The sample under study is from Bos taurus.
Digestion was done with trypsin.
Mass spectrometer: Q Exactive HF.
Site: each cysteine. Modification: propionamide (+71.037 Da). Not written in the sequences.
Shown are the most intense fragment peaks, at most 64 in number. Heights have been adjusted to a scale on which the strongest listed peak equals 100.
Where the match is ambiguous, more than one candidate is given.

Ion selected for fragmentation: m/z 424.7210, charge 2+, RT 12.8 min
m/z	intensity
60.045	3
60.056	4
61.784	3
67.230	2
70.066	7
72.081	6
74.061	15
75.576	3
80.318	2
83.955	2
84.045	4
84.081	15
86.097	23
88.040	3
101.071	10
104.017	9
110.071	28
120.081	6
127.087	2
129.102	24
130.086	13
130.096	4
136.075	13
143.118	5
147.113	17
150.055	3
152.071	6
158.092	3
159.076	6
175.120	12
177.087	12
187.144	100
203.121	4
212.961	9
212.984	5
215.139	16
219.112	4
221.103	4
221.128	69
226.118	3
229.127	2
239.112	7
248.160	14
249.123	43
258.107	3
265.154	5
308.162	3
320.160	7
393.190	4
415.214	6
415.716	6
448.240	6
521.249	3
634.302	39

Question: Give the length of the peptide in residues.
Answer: Peptide length = 8 residues.

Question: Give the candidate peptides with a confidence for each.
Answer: TLGEAETK, probability 95%

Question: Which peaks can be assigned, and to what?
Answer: a1 (74.061) | E-18 immonium (84.045) | K-17 immonium (84.081) | L/I immonium (86.097) | y1-18 (129.102) | y1-17 (130.086) | y1 (147.113) | a2 (187.144) | b2 (215.139) | y2 (248.160) | internal-GEA (258.107) | precursor-18^2 (415.716) | y4 (448.240) | y6 (634.302)

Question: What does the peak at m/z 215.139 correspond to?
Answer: m/z 215.139 is b2: the first 2 residues (TL), charge 1+.

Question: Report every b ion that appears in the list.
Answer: b2.